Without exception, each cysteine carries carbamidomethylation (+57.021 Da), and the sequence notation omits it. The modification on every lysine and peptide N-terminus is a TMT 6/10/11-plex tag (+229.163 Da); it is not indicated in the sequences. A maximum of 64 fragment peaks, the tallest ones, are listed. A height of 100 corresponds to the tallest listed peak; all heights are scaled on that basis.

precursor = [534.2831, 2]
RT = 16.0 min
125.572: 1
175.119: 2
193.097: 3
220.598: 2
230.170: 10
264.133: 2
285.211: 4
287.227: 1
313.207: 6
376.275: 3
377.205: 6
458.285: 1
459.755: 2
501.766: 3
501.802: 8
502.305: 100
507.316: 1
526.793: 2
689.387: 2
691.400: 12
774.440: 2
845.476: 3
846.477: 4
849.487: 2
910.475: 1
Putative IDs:
1) SVLCM[+15.9949]GR (90%)
Theoretical neutral mass: 1066.5466 Da
Mass error: +4.7 ppm
Intensity explained: 7%
Backbone bonds with an ion: 2 of 6
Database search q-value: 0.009
Precursor neutral mass: 1066.552 Da
Annotated peaks: 175.119 = y(1), 689.387 = b(4), 230.170 = whole tag

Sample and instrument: Sample from Oceanidesulfovibrio marinus. Sample details: run type: fraction series; strain: CS1; material: cells. Cleaved with trypsin. The spectra come from Q Exactive Plus, and fragmentation was by HCD.